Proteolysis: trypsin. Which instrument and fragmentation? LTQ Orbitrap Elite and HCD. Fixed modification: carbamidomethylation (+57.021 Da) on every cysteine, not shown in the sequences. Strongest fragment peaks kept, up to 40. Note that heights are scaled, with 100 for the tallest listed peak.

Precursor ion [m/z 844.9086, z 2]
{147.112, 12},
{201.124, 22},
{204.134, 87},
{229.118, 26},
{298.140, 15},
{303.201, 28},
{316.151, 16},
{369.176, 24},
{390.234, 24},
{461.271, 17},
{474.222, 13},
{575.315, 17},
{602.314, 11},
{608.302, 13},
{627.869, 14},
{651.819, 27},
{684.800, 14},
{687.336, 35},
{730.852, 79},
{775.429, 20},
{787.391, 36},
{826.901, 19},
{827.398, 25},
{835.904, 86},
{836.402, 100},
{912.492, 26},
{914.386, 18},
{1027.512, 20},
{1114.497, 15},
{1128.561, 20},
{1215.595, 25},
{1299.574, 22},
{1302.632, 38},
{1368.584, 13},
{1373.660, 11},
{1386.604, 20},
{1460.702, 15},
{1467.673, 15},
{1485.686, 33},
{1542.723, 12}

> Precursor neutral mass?
It comes to 1687.803 Da, via (m/z − 1.00728) × 2.

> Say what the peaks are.
147.112 = y1 +K; 204.134 = y2 +G; 303.201 = y3 +V; 390.234 = y4 +S; 461.271 = y5 +A; 575.315 = y6 +N; 775.429 = y8 +SL; 912.492 = y9 +H; 1027.512 = y10 +D; 1128.561 = y11 +T; 1215.595 = y12 +S; 608.302 = y12^2+; 1302.632 = y13 +S; 651.819 = y13^2+; 1373.660 = y14 +A; 687.336 = y14^2+; 1460.702 = y15 +S; 730.852 = y15^2+; 787.391 = y16^2+ +L; 229.118 = b2 +DL; 316.151 = b3 +S; 474.222 = b5 +AS; 914.386 = b9; 1114.497 = b11 +SL; 1299.574 = b13 +NA; 1386.604 = b14 +S; 1485.686 = b15 +V; 1542.723 = b16 +G; 298.140 = b3-H2O; 369.176 = b4-H2O; 1368.584 = b14-H2O; 684.800 = b14-H2O^2+; 1467.673 = b15-H2O; 201.124 = a2; 835.904 = prec-H2O^2+; 836.402 = prec-NH3^2+

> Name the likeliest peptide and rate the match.
DLSASSTDHSLNASVGK (prob. 99%)

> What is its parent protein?
Peptidyl-prolyl cis-trans isomerase cyp8 (cyp8, Q09928), residues 466 to 482.

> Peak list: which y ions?
y1, y2, y3, y4, y5, y6, y8, y9, y10, y11, y12, y13, y14, y15 and y16.

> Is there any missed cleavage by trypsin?
There are none.

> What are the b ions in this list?
b2, b3, b5, b9, b11, b13, b14, b15 and b16.